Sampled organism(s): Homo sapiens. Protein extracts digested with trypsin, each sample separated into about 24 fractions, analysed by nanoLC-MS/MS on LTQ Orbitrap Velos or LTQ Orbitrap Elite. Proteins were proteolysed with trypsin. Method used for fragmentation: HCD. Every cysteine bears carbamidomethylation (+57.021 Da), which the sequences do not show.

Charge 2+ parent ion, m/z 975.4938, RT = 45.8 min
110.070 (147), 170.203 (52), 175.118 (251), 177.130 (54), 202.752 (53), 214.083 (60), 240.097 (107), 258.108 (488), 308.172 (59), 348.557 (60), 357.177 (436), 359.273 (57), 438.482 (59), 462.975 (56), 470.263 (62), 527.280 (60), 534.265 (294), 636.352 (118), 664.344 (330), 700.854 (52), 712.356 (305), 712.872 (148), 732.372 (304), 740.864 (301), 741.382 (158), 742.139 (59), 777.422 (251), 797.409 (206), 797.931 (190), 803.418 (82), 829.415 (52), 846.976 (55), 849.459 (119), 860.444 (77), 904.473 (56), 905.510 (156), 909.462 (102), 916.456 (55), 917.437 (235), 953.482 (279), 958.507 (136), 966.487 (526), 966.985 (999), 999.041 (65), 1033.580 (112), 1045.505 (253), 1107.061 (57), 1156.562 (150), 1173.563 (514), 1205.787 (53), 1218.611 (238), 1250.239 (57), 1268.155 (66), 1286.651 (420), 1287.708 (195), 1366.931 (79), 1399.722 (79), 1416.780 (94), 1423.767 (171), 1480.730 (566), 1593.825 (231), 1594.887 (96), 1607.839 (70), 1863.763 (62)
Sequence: (+42.01)-TNVLGHLQQGGAPTPFDR 0.99
Modified residues: acetylation on the N-terminus
Theoretical neutral mass: 1948.9755 Da
Bonds covered: 12 of 17
Organism: Homo sapiens
Order not shown by the fragments: T1-N2, P13-T14, P15-D17
Annotation: {"175.118": "y1", "534.265": "y4", "732.372": "y6", "803.418": "y7", "917.437": "y9", "1045.505": "y10", "1173.563": "y11", "1286.651": "y12", "712.356": "y13++", "1480.730": "y14", "740.864": "y14++", "1593.825": "y15", "797.409": "y15++", "258.108": "b2", "357.177": "b3", "470.263": "b4", "527.280": "b5", "664.344": "b6", "777.422": "b7", "1218.611": "b12", "240.097": "b2-H2O", "966.487": "precursor-H2O++", "966.985": "precursor-NH3++", "308.172": "int LGH", "110.070": "imm H"}